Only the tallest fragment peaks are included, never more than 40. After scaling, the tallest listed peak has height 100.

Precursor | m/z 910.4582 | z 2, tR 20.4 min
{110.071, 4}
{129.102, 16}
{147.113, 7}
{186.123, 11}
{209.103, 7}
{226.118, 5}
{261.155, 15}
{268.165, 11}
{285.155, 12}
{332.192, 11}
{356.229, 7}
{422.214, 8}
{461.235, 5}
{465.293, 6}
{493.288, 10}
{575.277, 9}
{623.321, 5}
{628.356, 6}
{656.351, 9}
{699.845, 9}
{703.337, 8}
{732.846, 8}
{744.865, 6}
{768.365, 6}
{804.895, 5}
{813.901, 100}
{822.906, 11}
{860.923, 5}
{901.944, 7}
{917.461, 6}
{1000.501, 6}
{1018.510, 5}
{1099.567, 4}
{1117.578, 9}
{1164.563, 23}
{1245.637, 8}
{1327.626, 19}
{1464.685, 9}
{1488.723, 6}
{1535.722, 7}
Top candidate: VK(+57.02)AHYGGFTVQNEANK [75%]
Ion assignments:
{110.071, 4} [imm H]
{129.102, 16} [y1-18]
{147.113, 7} [y1]
{186.123, 11} [?]
{209.103, 7} [int AH]
{226.118, 5} [?]
{261.155, 15} [y2]
{268.165, 11} [b2-17]
{285.155, 12} [?]
{332.192, 11} [y3]
{356.229, 7} [b3]
{422.214, 8} [?]
{461.235, 5} [y4]
{465.293, 6} [a4]
{493.288, 10} [b4]
{575.277, 9} [y5]
{623.321, 5} [b11^2+]
{628.356, 6} [a5]
{656.351, 9} [b5]
{699.845, 9} [?]
{703.337, 8} [y6]
{732.846, 8} [y13^2+]
{744.865, 6} [b13^2+]
{768.365, 6} [y14^2+]
{804.895, 5} [?]
{813.901, 100} [?]
{822.906, 11} [?]
{860.923, 5} [y15^2+]
{901.944, 7} [p-17^2+]
{917.461, 6} [b8]
{1000.501, 6} [b9-18]
{1018.510, 5} [b9]
{1099.567, 4} [b10-18]
{1117.578, 9} [b10]
{1164.563, 23} [y11]
{1245.637, 8} [b11]
{1327.626, 19} [y12]
{1464.685, 9} [y13]
{1488.723, 6} [b13]
{1535.722, 7} [y14]

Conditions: Organisms in this study: Homo sapiens and Mycobacterium tuberculosis H37Rv. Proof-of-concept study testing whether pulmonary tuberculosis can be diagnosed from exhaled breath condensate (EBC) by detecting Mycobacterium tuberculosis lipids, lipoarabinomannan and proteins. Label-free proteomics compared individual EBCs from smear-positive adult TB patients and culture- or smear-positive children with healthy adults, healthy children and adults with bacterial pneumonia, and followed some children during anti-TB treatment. Recorded for this sample: material: exhaled breath condensate; extract: total protein, trypsin digest. Peptides were generated by digestion with trypsin. The data come from Q Exactive HF-X.